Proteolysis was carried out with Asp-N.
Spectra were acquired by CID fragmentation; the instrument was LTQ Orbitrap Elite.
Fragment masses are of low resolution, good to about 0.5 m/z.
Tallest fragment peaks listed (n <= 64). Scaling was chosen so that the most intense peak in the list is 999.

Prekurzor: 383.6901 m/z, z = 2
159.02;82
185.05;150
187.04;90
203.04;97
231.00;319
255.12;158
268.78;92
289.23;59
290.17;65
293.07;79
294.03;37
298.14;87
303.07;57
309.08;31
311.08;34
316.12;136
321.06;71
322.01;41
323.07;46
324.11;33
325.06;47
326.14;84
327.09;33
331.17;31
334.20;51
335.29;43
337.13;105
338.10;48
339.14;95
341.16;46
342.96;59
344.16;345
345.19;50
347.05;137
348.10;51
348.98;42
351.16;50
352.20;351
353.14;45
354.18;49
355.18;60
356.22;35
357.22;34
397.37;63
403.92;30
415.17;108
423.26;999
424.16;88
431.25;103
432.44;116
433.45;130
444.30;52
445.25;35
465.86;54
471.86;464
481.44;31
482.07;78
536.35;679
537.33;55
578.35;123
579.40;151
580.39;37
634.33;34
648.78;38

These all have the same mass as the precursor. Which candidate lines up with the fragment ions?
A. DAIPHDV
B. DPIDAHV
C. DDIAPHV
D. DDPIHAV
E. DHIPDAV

Pick C, DDIAPHV.

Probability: 0.99
Marked peaks:
ion	m/z
a2	203.04
b2	231.00
y2	255.12
y5^2+	268.78
a3	316.12
b3-H2O	326.14
y3-H2O	334.20
b3	344.16
y3	352.20
y3 iso1	353.14
b4	415.17
y4	423.26
y4 iso1	424.16
y5	536.35
y5 iso1	537.33